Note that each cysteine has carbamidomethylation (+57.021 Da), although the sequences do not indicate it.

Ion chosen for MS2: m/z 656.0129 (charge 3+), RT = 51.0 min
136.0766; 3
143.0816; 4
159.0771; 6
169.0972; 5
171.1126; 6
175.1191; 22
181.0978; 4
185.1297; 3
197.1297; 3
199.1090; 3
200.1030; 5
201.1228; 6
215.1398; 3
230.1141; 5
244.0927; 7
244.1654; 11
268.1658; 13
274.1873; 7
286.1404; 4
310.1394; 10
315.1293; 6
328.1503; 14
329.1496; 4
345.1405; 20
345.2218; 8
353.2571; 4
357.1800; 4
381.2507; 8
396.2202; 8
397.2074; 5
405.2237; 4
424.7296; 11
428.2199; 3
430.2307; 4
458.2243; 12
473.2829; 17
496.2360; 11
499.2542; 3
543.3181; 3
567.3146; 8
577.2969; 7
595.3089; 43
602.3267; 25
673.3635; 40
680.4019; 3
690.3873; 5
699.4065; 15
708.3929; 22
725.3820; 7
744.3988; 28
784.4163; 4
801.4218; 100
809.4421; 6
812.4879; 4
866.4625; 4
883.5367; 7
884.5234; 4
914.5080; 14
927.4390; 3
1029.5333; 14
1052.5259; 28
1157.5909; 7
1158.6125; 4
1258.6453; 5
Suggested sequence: PTEPAVITGADLGAAEQAVR
ID confidence: very high
Other candidates: n/a
Elemental formula: C84H140N24O30
Calculated monoisotopic mass: 1965.0167 Da
Mass error: +0.1 ppm
Matched intensity: 79%
Backbone bonds with an ion: 17 of 19
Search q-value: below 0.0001
Stretches of unproven order: P1-T2, P4-A5
Ion assignments:
136.0766; 3 (?)
143.0816; 4 (?)
159.0771; 6 (int(TG))
169.0972; 5 (int(PA))
171.1126; 6 (a2)
175.1191; 22 (y1)
181.0978; 4 (b2-H2O)
185.1297; 3 (?)
197.1297; 3 (int(IT-H2O))
199.1090; 3 (b2)
200.1030; 5 (?)
201.1228; 6 (?)
215.1398; 3 (int(IT))
230.1141; 5 (int(TGA))
244.0927; 7 (int(GAD))
244.1654; 11 (?)
268.1658; 13 (int(PAV))
274.1873; 7 (y2)
286.1404; 4 (int(DLG))
310.1394; 10 (b3-H2O)
315.1293; 6 (?)
328.1503; 14 (b3)
329.1496; 4 (?)
345.1405; 20 (int(TGAD))
345.2218; 8 (y3)
353.2571; 4 (?)
357.1800; 4 (int(GADL))
381.2507; 8 (int(PAVI))
396.2202; 8 (?)
397.2074; 5 (int(EPAV))
405.2237; 4 (?)
424.7296; 11 (?)
428.2199; 3 (?)
430.2307; 4 (?)
458.2243; 12 (?)
473.2829; 17 (y4)
496.2360; 11 (b5)
499.2542; 3 (?)
543.3181; 3 (?)
567.3146; 8 (a6)
577.2969; 7 (b6-H2O)
595.3089; 43 (b6)
602.3267; 25 (y5)
673.3635; 40 (y6)
680.4019; 3 (a7)
690.3873; 5 (b7-H2O)
699.4065; 15 (?)
708.3929; 22 (b7)
725.3820; 7 (?)
744.3988; 28 (y7)
784.4163; 4 (?)
801.4218; 100 (y8)
809.4421; 6 (b8)
812.4879; 4 (?)
866.4625; 4 (b9)
883.5367; 7 (?)
884.5234; 4 (?)
914.5080; 14 (y9)
927.4390; 3 (?)
1029.5333; 14 (y10)
1052.5259; 28 (b11)
1157.5909; 7 (y12)
1158.6125; 4 (?)
1258.6453; 5 (y13)
Further peaks fit a co-eluting peptide: AAGDIAIPADLVGK/2 at m/z 655.87, with 143.08 is b2; 200.10 is b3; 315.13 is b4; 499.25 is b6; 699.41 is y7; 812.49 is y8

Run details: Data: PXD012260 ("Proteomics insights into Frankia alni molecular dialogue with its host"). In terms of species, the sample is from Frankia alni ACN14a. Sample conditions: strain: ACN14a. For digestion, trypsin was used. Instrument for these spectra: Q Exactive.